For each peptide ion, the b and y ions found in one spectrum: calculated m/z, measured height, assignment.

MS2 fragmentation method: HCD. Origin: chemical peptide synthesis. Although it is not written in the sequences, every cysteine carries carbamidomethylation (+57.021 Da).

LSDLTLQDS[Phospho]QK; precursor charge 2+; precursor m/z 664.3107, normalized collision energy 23
147.113 5 y1
201.123 32 b2
316.150 52 b3
429.234 27 b4
442.170 7 y3
506.739 5 y8^2+
530.282 26 b5
557.197 24 y4
564.253 15 y9^2+
607.769 12 y10^2+
643.366 16 b6
685.255 18 y5
771.425 11 b7
798.339 65 y6
886.452 5 b8
899.387 100 y7
1012.471 22 y8
1053.450 6 b9
1127.498 57 y9
1214.530 23 y10

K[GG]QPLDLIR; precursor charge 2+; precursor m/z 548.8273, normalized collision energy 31
175.119 3 y1
288.203 1 y2
363.729 1 y6^2+
371.204 12 b2
401.287 5 y3
516.314 3 y4
629.398 2 y5
726.451 100 y6
854.509 4 y7

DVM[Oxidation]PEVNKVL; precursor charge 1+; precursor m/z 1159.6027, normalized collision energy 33
215.103 19 b2
359.265 15 y3
362.138 100 b3
459.191 4 b4
473.308 24 y4
572.377 12 y5
588.233 24 b5
687.302 21 b6
701.419 2 y6
798.472 45 y7
801.345 7 b7
945.507 6 y8
1028.508 27 b9
1044.576 3 y9

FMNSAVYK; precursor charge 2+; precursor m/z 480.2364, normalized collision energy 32
147.113 19 y1
279.116 11 b2
310.176 48 y2
393.159 2 b3
406.702 2 y7^2+
409.245 15 y3
480.282 23 y4
567.314 19 y5
681.357 100 y6
812.397 46 y7

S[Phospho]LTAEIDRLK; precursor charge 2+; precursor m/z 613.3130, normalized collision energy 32
147.113 12 y1
260.197 6 y2
281.090 13 b2
382.137 16 b3
387.229 6 y6^2+
416.298 30 y3
422.748 10 y7^2+
473.272 44 y8^2+
529.814 10 y9^2+
531.325 33 y4
644.409 65 y5
773.452 100 y6
844.489 86 y7
945.536 40 y8
966.429 2 b8
1079.513 1 b9

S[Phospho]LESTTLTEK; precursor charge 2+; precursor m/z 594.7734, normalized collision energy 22
147.113 5 y1
276.155 4 y2
281.090 13 b2
377.203 16 y3
410.132 14 b3
454.732 10 y8^2+
490.287 6 y4
591.335 17 y5
692.383 21 y6
779.415 100 y7
908.457 65 y8

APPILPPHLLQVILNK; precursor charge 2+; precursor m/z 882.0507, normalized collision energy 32
147.113 3 y1
169.097 31 b2
261.156 13 y2
266.150 26 b3
374.240 11 y3
379.234 36 b4
487.324 5 y4
492.318 60 b5
539.343 4 y9^2+
586.392 2 y5
587.869 3 y10^2+
589.371 7 b6
636.395 33 y11^2+
638.892 2 b12^2+
692.937 3 y12^2+
714.451 4 y6
798.006 5 y14^2+
827.535 5 y7
846.532 17 y15^2+
940.619 3 y8
1049.651 1 b10
1077.678 15 y9
1174.731 11 y10
1177.709 1 b11
1271.783 100 y11
1276.778 3 b12
1384.867 10 y12
1389.862 4 b13
1497.952 3 y13
1502.946 2 b14
1595.004 21 y14

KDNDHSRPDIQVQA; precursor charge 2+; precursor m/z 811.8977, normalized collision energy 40
218.114 19 y2
244.129 14 b2
317.182 3 y3
358.172 8 b3
427.199 8 b7^2+
473.199 27 b4
475.726 4 b8^2+
533.239 100 b9^2+
589.781 32 b10^2+
610.258 21 b5
653.810 57 b11^2+
703.345 8 b12^2+
853.391 17 b7
926.505 5 y8
950.444 3 b8
1013.537 12 y9
1065.471 56 b9
1150.596 20 y10
1178.555 16 b10
1306.613 10 b11

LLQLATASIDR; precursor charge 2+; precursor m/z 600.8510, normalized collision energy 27
175.119 7 y1
227.175 30 b2
290.146 6 y2
331.677 2 y6^2+
355.234 71 b3
367.196 2 y7^2+
403.230 6 y3
468.318 14 b4
487.767 18 y9^2+
490.262 30 y4
539.355 11 b5
544.309 5 y10^2+
561.299 35 y5
640.403 3 b6
662.347 73 y6
711.440 1 b7
733.384 100 y7
846.468 73 y8
974.527 39 y9
1087.611 1 y10